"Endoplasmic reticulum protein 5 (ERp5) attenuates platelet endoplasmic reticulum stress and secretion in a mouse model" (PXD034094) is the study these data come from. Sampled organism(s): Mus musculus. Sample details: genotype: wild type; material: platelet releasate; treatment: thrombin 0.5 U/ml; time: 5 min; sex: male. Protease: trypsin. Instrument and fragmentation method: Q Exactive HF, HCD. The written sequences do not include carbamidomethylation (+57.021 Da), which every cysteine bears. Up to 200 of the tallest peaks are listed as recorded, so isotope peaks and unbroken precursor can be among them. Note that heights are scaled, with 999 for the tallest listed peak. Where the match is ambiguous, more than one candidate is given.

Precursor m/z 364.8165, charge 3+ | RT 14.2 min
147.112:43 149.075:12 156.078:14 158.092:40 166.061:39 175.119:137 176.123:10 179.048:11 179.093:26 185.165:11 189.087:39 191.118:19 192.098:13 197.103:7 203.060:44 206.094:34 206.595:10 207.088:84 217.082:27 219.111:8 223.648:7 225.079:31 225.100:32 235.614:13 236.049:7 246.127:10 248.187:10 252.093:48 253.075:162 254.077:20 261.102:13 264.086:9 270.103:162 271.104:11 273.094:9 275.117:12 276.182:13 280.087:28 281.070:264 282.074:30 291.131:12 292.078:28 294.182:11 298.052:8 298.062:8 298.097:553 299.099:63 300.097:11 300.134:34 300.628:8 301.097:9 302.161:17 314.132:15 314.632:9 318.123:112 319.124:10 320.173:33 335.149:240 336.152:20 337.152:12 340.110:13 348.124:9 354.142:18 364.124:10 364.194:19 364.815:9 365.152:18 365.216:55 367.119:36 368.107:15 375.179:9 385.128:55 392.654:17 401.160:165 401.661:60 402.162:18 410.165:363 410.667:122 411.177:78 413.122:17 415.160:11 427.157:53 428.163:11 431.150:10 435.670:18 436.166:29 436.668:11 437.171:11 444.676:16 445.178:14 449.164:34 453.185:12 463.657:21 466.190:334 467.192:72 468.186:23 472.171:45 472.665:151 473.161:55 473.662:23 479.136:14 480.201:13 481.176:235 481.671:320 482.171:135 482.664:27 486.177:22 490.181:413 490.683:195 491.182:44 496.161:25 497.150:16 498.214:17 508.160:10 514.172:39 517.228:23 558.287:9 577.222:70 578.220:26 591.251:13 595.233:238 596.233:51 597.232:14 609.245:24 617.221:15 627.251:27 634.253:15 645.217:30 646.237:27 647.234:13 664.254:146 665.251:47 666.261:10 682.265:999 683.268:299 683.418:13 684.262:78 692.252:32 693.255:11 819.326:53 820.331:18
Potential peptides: {"LCHSEMCR": "very high, 99%"}
Modifications: only the fixed ones | Chemical formula: C41H69N15O14S3 | Monoisotopic mass: 1091.4311 Da | Mass error: -3.1 ppm | Share of listed intensity explained: 74% | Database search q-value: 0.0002 | Taxon: Mus musculus
Interpreted peaks:
- y5, 682.265
- internal CH, 298.097
- y7^2+, 490.181
- y6^2+, 410.165
- y3, 466.190
- y7-NH3^2+, 481.671
- y5 isotope, 683.268
- y2, 335.149
- y4, 595.233
- y7-H2O^2+, 481.176
- y7^2+ isotope, 490.683
- y6-H2O^2+, 401.160
- internal CH-CO, 270.103
- y5-H2O, 664.254
- y1, 175.119
- y7-NH3^2+ isotope, 482.171
- y6^2+ isotope, 410.667
- y2-NH3, 318.123
- internal HS-H2O, 207.088
- b3, 411.177
- y3 isotope, 467.192
- y4-H2O, 577.222
- internal CH isotope, 299.099
- y6-H2O^2+ isotope, 401.661
- internal CHS, 385.128
- y6, 819.326
- y4 isotope, 596.233
- y7^2+ 2nd isotope, 491.182
- y1-NH3, 158.092
- internal SE-CO, 189.087
- internal CHSE, 514.172
- internal CHS-H2O, 367.119
- y3-NH3, 449.164
- b3^2+, 206.094
- internal HS, 225.100
- internal MC, 292.078
- internal SE, 217.082
- b5, 627.251
- y4-H2O isotope, 578.220
- b5-H2O, 609.245
- y2 isotope, 336.152
- y6 isotope, 820.331
- y6-H2O^2+ 2nd isotope, 402.162
- internal HSE, 354.142
- b4, 498.214
- b5^2+, 314.132
- y4 2nd isotope, 597.232
- b4-H2O, 480.201
- internal CH-CO isotope, 271.104
- y2-NH3 isotope, 319.124
- y1 isotope, 176.123
- b3^2+ isotope, 206.595
- a2, 246.127
- internal MC-CO, 264.086
- b5^2+ isotope, 314.632
- precursor^3+, 364.815
- internal SEM, 348.124
- internal HS-CO, 197.103